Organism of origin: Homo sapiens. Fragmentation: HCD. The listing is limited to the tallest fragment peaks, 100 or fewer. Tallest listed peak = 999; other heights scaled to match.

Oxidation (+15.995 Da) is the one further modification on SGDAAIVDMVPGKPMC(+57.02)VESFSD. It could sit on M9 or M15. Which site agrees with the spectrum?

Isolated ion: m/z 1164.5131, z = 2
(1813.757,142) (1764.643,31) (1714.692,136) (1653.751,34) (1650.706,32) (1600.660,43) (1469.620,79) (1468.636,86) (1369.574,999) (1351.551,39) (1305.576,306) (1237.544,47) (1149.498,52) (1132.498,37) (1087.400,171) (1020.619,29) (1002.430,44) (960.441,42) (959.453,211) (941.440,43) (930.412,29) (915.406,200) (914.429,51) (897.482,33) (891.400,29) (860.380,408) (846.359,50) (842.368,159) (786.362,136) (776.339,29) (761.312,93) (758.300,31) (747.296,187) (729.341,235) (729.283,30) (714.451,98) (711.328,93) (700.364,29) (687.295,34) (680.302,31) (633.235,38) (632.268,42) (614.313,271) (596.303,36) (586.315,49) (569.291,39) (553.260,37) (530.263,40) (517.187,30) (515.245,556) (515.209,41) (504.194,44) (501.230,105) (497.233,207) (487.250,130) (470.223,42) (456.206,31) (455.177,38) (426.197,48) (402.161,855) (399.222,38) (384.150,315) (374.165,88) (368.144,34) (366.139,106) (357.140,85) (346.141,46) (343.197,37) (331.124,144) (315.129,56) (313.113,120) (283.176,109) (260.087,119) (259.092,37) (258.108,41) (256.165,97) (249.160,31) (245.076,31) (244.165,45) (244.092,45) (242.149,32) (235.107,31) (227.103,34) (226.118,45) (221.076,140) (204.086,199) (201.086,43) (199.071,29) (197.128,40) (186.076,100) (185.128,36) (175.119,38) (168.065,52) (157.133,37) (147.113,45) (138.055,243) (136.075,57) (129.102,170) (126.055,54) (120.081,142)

Putting the modification on M15 matches b9 at 860.380, b10 at 959.453 and y12 at 1369.574; putting it on M9 does not. M15 is the site: SGDAAIVDMVPGKPM(+15.99)C(+57.02)VESFSD.

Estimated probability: 99%
Ions assigned:
  1369.57 y12
  402.16 b5
  515.25 b6
  860.38 b9
  384.15 b5-H2O
  1305.58 y12-CH4SO
  614.31 b7
  729.34 b8
  959.45 b10
  497.23 b6-H2O
  1087.40 y9
  842.37 b9-H2O
  331.12 b4
  120.08 F immonium
  221.08 y2
  487.25 a6
  313.11 b4-H2O
  260.09 b3
  283.18 int PGK
  256.17 int AAI
  711.33 b8-H2O
  374.17 a5
  1468.64 y13
  315.13 int GDAA
  586.32 a7
  346.14 int VDM
  244.09 int GDA
  504.19 int PM(+15.99)C(+57.02)V
  941.44 b10-H2O
  258.11 int DAA
  197.13 int VP
  1351.55 y12-H2O
  633.24 int PM(+15.99)C(+57.02)VE
  399.22 int AIVD
  455.18 y4
  157.13 int AI-CO
  185.13 int AI
  596.30 b7-H2O
  687.30 int PGKPM(+15.99)C(+57.02)
  368.14 y3
  1650.71 y15-CH4SO
  235.11 int SF